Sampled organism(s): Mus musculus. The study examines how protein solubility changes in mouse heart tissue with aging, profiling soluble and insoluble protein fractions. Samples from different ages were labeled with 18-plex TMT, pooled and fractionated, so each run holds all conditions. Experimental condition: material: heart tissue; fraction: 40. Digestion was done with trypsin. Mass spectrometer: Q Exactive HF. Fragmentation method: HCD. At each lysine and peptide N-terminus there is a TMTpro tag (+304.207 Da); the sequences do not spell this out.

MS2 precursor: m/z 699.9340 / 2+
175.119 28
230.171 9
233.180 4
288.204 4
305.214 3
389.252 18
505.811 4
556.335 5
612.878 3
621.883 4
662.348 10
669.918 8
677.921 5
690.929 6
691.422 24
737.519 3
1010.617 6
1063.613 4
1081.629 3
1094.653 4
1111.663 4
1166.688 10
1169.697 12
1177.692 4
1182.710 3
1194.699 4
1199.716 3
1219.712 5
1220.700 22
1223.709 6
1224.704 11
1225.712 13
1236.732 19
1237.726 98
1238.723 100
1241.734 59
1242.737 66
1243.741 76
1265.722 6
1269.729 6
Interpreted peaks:
  175.12 y1
  288.20 y2
  389.25 y3
  662.35 y6
  737.52 b1
  1010.62 b4
  505.81 b4(2+)
  1111.66 b5
  556.34 b5(2+)
  612.88 b6(2+)
  690.93 prec-H2O(2+)
  691.42 prec-NH3(2+)
  305.21 intact tag
Putative IDs:
* KGSETLR, very strong
Mods: only the fixed ones
Theoretical neutral mass: 1397.8488 Da
Error: +3.3 ppm
Share of listed intensity explained: 17%
Backbone bonds with an ion: 4 of 6
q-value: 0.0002
Source protein: Obscurin (Obscn, A2AAJ9)
Residues the ladder does not order: G2-E4